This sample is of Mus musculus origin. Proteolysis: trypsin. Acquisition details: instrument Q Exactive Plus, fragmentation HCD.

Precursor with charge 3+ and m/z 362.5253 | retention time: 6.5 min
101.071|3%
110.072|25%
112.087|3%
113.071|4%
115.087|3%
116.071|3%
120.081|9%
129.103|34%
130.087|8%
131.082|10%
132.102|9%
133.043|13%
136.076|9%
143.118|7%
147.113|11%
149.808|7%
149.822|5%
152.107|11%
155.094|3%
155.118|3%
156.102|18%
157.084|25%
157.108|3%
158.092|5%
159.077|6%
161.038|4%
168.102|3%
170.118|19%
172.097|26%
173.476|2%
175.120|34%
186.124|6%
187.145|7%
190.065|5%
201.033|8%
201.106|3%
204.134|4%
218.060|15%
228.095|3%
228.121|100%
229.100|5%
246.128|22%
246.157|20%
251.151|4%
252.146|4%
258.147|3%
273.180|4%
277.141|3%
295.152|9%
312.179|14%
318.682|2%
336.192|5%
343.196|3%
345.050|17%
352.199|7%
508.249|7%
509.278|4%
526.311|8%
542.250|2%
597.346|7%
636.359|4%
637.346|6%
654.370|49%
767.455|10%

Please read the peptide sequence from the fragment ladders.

The precursor m/z of 362.5253 at charge 3+ translates to a neutral mass of 1084.554 Da.

y-ion ladder, read starting at the C-terminus, from H2O plus a proton (19.018):
y1 175.120: +156.102 = R
y2 312.179: +137.059 = H
y(n) 526.311: +214.132 = a mass that would fit L/I + T
y(n) 597.346: +71.035 = A
y(n) 654.370: +57.024 = G
y(n) 767.455: +113.085 = L/I
MH+ exceeds the last y ion by 318.11, corresponding to an unresolved gap

What the steps support is [gap 318.11]LGA[gap 214.132]HR; they leave the rest open. Any L could be I.

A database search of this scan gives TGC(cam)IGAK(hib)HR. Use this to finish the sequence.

TGC(cam) accounts for the 318.11 gap (calc. 318.100).
K(hib) accounts for the 214.132 gap (calc. 214.132).
The peptide's calculated mass is 1084.545 Da.

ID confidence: very likely, 90%
Peaks accounted for: imm. H (110.072), imm. R-NH3 (112.087), a(2) (131.082), imm. C(cam) (133.043), y(1)-H2O (157.108), y(1)-NH3 (158.092), b(2) (159.077), y(1) (175.120), y(2)-NH3 (295.152), y(2) (312.179), int. GAK(hib) (343.196), y(3) (526.311), y(4) (597.346), y(5)-NH3 (637.346), y(5) (654.370), y(6) (767.455)